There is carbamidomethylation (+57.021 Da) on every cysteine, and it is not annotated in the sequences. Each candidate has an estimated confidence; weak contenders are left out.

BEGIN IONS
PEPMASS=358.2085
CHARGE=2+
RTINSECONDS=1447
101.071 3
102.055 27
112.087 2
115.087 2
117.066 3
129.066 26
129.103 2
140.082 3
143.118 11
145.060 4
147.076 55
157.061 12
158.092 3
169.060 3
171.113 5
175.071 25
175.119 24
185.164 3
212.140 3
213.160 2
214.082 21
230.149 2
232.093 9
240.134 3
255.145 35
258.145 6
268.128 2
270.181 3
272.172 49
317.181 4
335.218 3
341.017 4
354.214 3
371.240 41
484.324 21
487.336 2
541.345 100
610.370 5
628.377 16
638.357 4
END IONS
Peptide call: SGSIVPR
Confidence in the match: near certain, 99%
Other candidates: -
PTMs: none; Chemical formula: C30H54N10O10; Calculated monoisotopic mass: 714.4024 Da; Mass error: +0.0 ppm; Matched intensity: 45%; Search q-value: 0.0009; Measured neutral mass: 714.402 Da
Peak annotations: 175.119 is y1; 272.172 is y2; 371.240 is y3; 484.324 is y4; 628.377 is y6; 145.060 is b2; 232.093 is b3; 158.092 is y1-NH3; 255.145 is y2-NH3; 354.214 is y3-NH3; 610.370 is y6-H2O; 214.082 is b3-H2O; 117.066 is a2; 185.164 is IV-CO internal; 213.160 is IV internal; 240.134 is GSI-H2O internal; 258.145 is GSI internal; 112.087 is immonium R-NH3

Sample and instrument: enzyme=trypsin. Recorded with HCD fragmentation (instrument: Q Exactive HF).